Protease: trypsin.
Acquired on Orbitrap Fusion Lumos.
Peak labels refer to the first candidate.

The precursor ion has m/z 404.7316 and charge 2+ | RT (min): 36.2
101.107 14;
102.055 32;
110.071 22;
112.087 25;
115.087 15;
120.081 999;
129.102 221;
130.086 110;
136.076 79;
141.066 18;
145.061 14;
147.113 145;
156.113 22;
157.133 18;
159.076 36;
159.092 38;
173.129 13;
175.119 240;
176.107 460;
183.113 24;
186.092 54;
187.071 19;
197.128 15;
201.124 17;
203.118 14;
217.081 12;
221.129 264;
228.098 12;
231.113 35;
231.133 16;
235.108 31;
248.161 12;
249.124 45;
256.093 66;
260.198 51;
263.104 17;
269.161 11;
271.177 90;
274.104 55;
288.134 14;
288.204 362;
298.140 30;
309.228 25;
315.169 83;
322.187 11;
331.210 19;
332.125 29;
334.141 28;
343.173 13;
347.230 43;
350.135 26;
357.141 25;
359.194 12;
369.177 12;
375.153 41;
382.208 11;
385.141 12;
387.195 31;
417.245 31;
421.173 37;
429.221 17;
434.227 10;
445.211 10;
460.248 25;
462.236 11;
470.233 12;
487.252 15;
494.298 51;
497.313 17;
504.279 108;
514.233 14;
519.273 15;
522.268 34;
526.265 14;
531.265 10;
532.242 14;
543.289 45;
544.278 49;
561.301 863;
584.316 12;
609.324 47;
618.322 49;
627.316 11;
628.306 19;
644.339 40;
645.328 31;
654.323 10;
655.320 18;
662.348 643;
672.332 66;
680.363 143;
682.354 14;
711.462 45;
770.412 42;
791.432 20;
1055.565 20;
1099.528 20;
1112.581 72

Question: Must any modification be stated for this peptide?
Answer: Nope.

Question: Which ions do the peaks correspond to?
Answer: 147.113 y1 +K, 260.198 y2 +L, 347.230 y3 +S, 494.298 y4 +F, 609.324 y5 +D, 680.363 y6 +A, 315.169 b3 +KAD, 462.236 b4 +F, 662.348 b6 +SL, 129.102 y1-H2O, 130.086 y1-NH3, 183.113 b2-NH3, 298.140 b3-NH3, 445.211 b4-NH3, 532.242 b5-NH3, 644.339 b6-H2O, 645.328 b6-NH3, 101.107 a1, 332.125 int. DFS-H2O, 334.141 int. ADF, 350.135 int. DFS, 421.173 int. ADFS, 120.081 imm. F

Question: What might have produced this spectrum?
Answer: KADFSLK
Reliability: high, 99%

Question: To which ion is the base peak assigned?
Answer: The ion observed at m/z 120.081 is imm. F. It represents the immonium ion of phenylalanine.

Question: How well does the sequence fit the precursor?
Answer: The m/z should be 404.7318 in theory, so the error is -0.5 ppm.